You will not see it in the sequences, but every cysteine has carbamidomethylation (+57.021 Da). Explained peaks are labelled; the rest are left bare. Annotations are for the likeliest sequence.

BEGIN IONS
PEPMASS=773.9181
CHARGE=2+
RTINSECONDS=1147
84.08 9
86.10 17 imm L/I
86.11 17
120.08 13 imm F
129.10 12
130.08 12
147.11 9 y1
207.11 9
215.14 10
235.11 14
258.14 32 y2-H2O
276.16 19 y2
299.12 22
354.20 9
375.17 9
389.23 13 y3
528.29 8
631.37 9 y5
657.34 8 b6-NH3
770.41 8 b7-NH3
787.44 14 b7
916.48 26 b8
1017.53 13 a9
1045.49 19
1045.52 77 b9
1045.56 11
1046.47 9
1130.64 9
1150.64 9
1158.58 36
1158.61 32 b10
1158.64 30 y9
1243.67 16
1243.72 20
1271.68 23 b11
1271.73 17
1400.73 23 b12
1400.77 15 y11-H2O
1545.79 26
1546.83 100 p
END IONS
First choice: AGIFERLEELIEK
Estimated confidence: confident
Molecular formula: C70H115N17O22; Bond coverage: 7 of 12; Residues whose order the peaks leave open: A1-F4, E5-L7

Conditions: The study profiles the whole proteomes of 7 Helicobacter pylori strains by LC-MS/MS. It searches the data against a non-redundant tryptic peptide database built from 52 sequenced H. pylori genomes, so that strains without a sequenced genome can also be analysed. Strains are clustered by proteome profile and compared with genome-based clustering, and phosphorylation sites are identified. Experimental condition: organism: Helicobacter pylori. Peptides were produced with trypsin as the protease.